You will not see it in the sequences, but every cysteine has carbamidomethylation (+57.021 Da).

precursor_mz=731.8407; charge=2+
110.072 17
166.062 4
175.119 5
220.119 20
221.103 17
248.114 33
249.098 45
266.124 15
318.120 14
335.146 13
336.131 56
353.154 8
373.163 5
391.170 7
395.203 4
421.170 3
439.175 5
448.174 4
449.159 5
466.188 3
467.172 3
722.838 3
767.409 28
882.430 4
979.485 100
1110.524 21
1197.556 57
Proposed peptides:
* QHSMPDASTIYGR 0.99
Modified residues: none
Molecular formula: C61H95N19O21S
Calculated monoisotopic mass: 1461.6671 Da
Share of listed intensity explained: 83%
Observed mass: 1461.667 Da
Assignments: y1 = 175.119 | y3 = 395.203 | y7 = 767.409 | y8 = 882.430 | y9 = 979.485 | y10 = 1110.524 | y11 = 1197.556 | b2 = 266.124 | b3 = 353.154 | b2-H2O = 248.114 | b2-NH3 = 249.098 | b3-H2O = 335.146 | b3-NH3 = 336.131 | b4-H2O = 466.188 | b4-NH3 = 467.172 | p-H2O++ = 722.838 | Imm-H = 110.072

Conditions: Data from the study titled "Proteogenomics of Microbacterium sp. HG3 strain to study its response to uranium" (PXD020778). Organism: Microbacterium sp. The sample: strain: HG3. Cleaved with trypsin. MS/MS acquired on Q Exactive HF.